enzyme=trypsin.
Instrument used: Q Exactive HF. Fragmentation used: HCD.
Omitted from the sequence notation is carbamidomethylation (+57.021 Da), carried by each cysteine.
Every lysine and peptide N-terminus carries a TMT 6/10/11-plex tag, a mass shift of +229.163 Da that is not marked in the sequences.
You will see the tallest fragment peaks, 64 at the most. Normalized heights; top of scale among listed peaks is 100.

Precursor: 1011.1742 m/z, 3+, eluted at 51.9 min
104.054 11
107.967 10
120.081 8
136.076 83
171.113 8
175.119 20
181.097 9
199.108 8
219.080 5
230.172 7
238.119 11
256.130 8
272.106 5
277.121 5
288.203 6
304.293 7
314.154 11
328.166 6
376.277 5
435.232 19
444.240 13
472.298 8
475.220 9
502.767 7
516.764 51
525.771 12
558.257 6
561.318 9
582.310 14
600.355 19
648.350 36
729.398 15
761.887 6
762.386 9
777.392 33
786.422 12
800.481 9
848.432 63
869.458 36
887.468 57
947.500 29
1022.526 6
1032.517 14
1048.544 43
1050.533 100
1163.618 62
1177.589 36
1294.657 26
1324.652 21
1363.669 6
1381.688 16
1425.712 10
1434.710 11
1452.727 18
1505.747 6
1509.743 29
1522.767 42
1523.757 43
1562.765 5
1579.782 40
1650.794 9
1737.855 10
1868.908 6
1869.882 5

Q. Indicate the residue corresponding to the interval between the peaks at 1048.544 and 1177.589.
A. gap=129.045; residue=glutamate (E); residue mass=129.043

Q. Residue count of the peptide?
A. Its length is 25 residues.

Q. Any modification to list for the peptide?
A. None.

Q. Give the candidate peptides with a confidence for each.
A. ELQEGTYIMSAGPTFETVAESCLLR
Conf.: 99%
Could also be: n/a

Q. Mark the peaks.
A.
y1 +R	175.119
y2 +L	288.203
y4 +CL	561.318
y5 +S	648.350
y6 +E	777.392
y7 +A	848.432
y8 +V	947.500
y9 +T	1048.544
y10 +E	1177.589
y11 +F	1324.652
y12 +T	1425.712
y13 +P	1522.767
y13²⁺	761.887
y14 +G	1579.782
y16 +SA	1737.855
b2 +EL	472.298
b3 +Q	600.355
b4 +E	729.398
b5 +G	786.422
b6 +T	887.468
b7 +Y	1050.533
b8 +I	1163.618
b9 +M	1294.657
b10 +S	1381.688
b11 +A	1452.727
b12 +G	1509.743
y14-NH3	1562.765
b6-H2O	869.458
b7-H2O	1032.517
b10-H2O	1363.669
b11-H2O	1434.710
internal-VA	171.113
internal-PT-H2O	181.097
internal-PT	199.108
internal-MS	219.080
internal-GPT-H2O	238.119
internal-GPT	256.130
internal-FE	277.121
internal-PTFE	475.220
Imm-M	104.054
Imm-F	120.081
Imm-Y	136.076
cleaved tag	230.172
y13²⁺ 13C	762.386